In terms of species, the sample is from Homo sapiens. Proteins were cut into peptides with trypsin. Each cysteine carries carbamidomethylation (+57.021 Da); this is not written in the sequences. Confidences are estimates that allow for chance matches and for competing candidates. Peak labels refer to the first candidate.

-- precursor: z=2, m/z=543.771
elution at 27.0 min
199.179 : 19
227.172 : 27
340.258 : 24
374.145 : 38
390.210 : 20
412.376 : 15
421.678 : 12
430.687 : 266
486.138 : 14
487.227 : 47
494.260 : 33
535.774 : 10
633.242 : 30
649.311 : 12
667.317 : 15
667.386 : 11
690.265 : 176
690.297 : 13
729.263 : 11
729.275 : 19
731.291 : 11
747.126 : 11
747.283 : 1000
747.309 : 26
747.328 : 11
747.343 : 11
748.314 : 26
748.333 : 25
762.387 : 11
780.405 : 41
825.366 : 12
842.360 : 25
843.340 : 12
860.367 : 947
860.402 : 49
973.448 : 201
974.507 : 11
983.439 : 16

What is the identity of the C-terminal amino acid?
That is arginine (R).

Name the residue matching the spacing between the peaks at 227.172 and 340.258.
The distance between the peaks is 113.086, which fits the residue mass of leucine or isoleucine (L/I), 113.084.

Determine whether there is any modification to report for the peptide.
Yes, phosphorylation on Y6.

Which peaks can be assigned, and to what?
390.21 y3+ +QSR | 633.24 y4+ +Y(ph) | 690.27 y5+ +G | 747.28 y6+ +G | 374.15 y6++ | 860.37 y7+ +L | 430.69 y7++ | 973.45 y8+ +L | 487.23 y8++ | 227.17 b2+ +IL | 340.26 b3+ +L | 729.28 y6-H2O+ | 842.36 y7-H2O+ | 843.34 y7-NH3+ | 421.68 y7-H2O++ | 199.18 a2+ | 486.14 internal-GGY(ph)Q

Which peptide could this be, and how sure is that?
ILLGGY(ph)QSR, 99%

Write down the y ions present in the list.
y3, y4, y5, y6, y7 and y8.

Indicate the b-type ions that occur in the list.
b2 and b3.